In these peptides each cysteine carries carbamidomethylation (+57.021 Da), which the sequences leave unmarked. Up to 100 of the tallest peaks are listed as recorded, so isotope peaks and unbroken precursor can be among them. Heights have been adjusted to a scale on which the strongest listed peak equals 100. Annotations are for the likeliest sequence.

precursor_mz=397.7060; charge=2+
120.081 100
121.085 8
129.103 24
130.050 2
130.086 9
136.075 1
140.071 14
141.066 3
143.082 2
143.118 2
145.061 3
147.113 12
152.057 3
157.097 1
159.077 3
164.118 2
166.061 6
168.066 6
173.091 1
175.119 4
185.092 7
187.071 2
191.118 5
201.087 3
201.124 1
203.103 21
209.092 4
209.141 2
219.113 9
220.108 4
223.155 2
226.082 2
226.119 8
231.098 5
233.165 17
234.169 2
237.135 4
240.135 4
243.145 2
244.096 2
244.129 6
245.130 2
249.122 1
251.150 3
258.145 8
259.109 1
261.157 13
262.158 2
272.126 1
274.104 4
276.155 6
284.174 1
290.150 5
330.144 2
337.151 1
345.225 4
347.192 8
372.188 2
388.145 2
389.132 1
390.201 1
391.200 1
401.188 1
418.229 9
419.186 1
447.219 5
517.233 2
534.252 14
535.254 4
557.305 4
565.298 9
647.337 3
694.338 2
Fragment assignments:
m/z 147.11: y1 +K
m/z 390.20: y3 +EN
m/z 447.22: y4 +G
m/z 647.34: y6 +LS
m/z 261.16: b2 +FL
m/z 534.25: b5 +SGE
m/z 129.10: y1-18
m/z 130.09: y1-17
m/z 244.13: y2-17
m/z 372.19: y3-18
m/z 517.23: y5-17
m/z 243.15: b2-18
m/z 233.17: a2
m/z 145.06: int SG
m/z 159.08: int GE-28
m/z 187.07: int GE
m/z 201.12: int LS
m/z 240.14: int LSG-18
m/z 258.15: int LSG
m/z 274.10: int SGE
m/z 388.15: int SGEN
m/z 120.08: immonium F
m/z 121.09: immonium F 13C
m/z 234.17: a2 13C
m/z 245.13: y2-17 13C
m/z 262.16: b2 13C
m/z 535.25: b5 13C
Assignment: FLSGENK, very strong
Molecular formula: C35H55N9O12
Theoretical neutral mass: 793.3970 Da
Precursor mass error: +0.5 ppm
Intensity explained: 58%
Bond coverage: 6 of 6
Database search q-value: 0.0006
Protein match: Protein HflC (hflC, B4F269)
Protein's organism: Proteus mirabilis
Order taken from the database: none
Probably co-isolated: TEFAAEK, 2+, precursor 398.20. Ions: b2 231.10, y2 276.16, y3 347.19, y4 418.23, y5 565.30, y6 694.34

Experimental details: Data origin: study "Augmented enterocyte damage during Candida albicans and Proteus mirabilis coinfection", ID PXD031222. Species listed for the study: Candida albicans and Proteus mirabilis HI4320. Experimental condition: strain: HI4320; medium: KBM cell culture medium; treatment: none (unconditioned medium); time: 5 h. Cleaved with trypsin. The spectra were recorded on Q Exactive HF.